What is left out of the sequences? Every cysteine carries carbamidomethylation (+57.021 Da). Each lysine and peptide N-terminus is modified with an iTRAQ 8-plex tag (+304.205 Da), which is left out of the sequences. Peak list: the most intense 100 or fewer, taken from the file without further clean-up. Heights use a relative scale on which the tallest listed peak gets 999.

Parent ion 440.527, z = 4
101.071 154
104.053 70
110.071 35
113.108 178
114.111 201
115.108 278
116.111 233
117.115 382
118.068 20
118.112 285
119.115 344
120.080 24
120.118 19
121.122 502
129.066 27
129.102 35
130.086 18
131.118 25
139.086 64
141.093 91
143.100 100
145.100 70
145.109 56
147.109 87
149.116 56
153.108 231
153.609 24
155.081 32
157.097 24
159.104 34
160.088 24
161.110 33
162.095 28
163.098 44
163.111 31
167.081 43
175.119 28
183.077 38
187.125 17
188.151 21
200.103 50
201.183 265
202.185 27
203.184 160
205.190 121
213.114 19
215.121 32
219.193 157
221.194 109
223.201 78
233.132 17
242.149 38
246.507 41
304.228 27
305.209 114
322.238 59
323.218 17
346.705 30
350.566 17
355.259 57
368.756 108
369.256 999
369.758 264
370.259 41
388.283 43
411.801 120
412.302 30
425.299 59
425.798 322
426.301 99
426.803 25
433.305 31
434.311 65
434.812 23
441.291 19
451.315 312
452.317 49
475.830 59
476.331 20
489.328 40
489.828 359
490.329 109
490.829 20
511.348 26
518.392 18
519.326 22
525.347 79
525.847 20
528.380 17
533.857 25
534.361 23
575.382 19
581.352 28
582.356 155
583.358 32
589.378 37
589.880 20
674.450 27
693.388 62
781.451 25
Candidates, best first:
* KLQAQMK | 99%
Mods: only the fixed ones
Formula: C57[13C]21H139N20[15N]3O19S
Intensity explained: 63%
Backbone bonds with an ion: 6 of 6
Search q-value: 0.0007
Order taken from the database: none
Assigned peaks:
101.071,imm Q
104.053,imm M
113.108,reporter ion
114.111,reporter ion
115.108,reporter ion
116.111,reporter ion
117.115,reporter ion
118.112,reporter ion
119.115,reporter ion
120.118,reporter ion
121.122,reporter ion
305.209,whole tag
369.256,b1++
369.758,b1++ 13C
370.259,b1++ 13C2
425.798,b2++
426.301,b2++ 13C
426.803,b2++ 13C2
433.305,y1-H2O+
451.315,y1+
452.317,y1+ 13C
489.828,b3++
490.329,b3++ 13C
490.829,b3++ 13C2
525.347,b4++
525.847,b4++ 13C
582.356,y2+
583.358,y2+ 13C
589.378,b5++
589.880,b5++ 13C
693.388,y3-NH3+
781.451,y4+

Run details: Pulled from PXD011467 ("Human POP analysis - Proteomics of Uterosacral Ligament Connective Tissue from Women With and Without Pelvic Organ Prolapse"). Sample from Homo sapiens. Experimental condition: material: uterosacral ligament connective tissue. Proteins were subjected to digestion with trypsin. Recorded on Q Exactive.